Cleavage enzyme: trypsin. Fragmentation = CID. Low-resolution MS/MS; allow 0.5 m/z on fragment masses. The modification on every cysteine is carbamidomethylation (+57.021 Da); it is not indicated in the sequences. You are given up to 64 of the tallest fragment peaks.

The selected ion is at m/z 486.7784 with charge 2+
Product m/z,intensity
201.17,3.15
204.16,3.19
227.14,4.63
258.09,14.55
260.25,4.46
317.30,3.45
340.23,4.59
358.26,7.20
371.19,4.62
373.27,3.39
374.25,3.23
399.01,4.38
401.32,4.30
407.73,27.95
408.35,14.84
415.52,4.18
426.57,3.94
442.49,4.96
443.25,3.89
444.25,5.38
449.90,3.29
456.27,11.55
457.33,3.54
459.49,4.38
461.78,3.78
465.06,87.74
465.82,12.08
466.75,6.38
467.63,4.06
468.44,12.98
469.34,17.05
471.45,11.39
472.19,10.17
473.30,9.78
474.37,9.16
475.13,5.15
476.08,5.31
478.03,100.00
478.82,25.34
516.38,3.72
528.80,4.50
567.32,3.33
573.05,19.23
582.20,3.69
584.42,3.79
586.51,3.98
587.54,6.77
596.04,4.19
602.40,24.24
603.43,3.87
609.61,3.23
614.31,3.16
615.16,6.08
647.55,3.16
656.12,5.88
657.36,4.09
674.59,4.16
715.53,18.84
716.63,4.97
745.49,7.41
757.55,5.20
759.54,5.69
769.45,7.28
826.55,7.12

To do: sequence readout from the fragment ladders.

The precursor is at m/z 486.7784, its charge is 2+, and its neutral mass is 971.542 Da.

With water plus a proton (19.018) as the starting point, the y ladder from the C-terminus reads:
y2 204.16: +185.14 = a gap that may be A + N, or G + K/Q (this step gives no order)
y3 317.30: +113.14 = L/I
y4 473.30: +156.00 = R
y5 602.40: +129.10 = E
y6 715.53: +113.13 = L/I
Whole peptide (MH+) minus the last y ion: 257.02 = a gap that may be A + W, or C(+57.02) + P, or E + K/Q, or R + T (this step gives no order)

b series (read from the N-terminus; start 1.007, a proton):
b2 258.09: +257.08 = a gap that may be A + W, or C(+57.02) + P, or E + K/Q, or R + T (this step gives no order)
b3 371.19: +113.10 = L/I
b? 769.45: +398.26 = a stretch of undetermined residues
b? 826.55: +57.10 = G
Between the last b ion and the whole peptide (MH+ - H2O): 127.99 = K/Q

Sequence with mass gaps: [257.08]LERLG(K/Q). Read L as L or I.

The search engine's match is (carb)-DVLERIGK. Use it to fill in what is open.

- (carb)-DV: calculated 257.101, observed 257.08
The whole peptide comes to 971.540 Da, against 971.542 measured.

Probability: 85%
Peak assignments: y2 = 204.16, y3 = 317.30, y4 = 473.30, y5 = 602.40, y6 = 715.53, y7++ = 407.73, b2 = 258.09, b3 = 371.19, b6 = 769.45, b7 = 826.55, y4-NH3 = 456.27, y5-H2O = 584.42, p-H2O++ = 478.03, y4-NH3 iso1 = 457.33, y5 iso1 = 603.43, y6 iso1 = 716.63